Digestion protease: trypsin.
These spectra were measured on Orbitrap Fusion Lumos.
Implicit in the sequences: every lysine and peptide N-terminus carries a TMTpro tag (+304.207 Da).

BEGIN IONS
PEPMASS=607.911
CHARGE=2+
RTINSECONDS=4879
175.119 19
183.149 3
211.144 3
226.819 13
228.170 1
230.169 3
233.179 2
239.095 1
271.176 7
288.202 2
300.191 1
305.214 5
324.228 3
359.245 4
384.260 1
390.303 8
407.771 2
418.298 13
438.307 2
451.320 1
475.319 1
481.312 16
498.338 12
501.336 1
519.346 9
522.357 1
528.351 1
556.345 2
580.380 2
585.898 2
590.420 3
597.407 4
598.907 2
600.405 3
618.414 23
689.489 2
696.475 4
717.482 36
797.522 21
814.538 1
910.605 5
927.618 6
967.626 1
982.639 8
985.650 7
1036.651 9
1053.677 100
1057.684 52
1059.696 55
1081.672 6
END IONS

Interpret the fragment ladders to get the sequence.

Precursor record: m/z 607.911 | charge 2+ | neutral mass 1213.807 Da.

Series: y; read from: C-terminus; start: water plus a proton (19.018):
y1 175.119: +156.101 = R
y2 288.202: +113.083 = L/I
y4 498.338: +210.136 = a gap, perhaps L/I + P
y5 597.407: +99.069 = V
y6 696.475: +99.068 = V
y7 797.522: +101.047 = T
Gap between the last y ion and the whole peptide (MH+): 417.29 = L/I with the terminal +304.21

b series, N-terminal residue first, counted from a proton (1.007):
b1 418.298: +417.291 = L/I with the terminal +304.21
b2 519.346: +101.048 = T
b3 618.414: +99.068 = V
b4 717.482: +99.068 = V
b5 814.538: +97.056 = P
b6 927.618: +113.080 = L/I
(MH+ - H2O) less the final b ion: 269.19 = a gap, perhaps L/I + R

So the match is ITVVPILR, and its mass works out to 1213.808 Da. Note that the steps do not separate L from I.

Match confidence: confident, 99%
Fragment annotation:
* 175.119 = y1
* 271.176 = y2-17
* 288.202 = y2
* 300.191 = internal TVV
* 305.214 = intact tag
* 324.228 = internal PIL
* 384.260 = y3-17
* 390.303 = a1
* 418.298 = b1
* 481.312 = y4-17
* 498.338 = y4
* 501.336 = b2-18
* 519.346 = b2
* 580.380 = y5-17
* 590.420 = a3
* 597.407 = y5
* 598.907 = precursor-18^2
* 600.405 = b3-18
* 618.414 = b3
* 689.489 = a4
* 696.475 = y6
* 717.482 = b4
* 797.522 = y7
* 814.538 = b5
* 927.618 = b6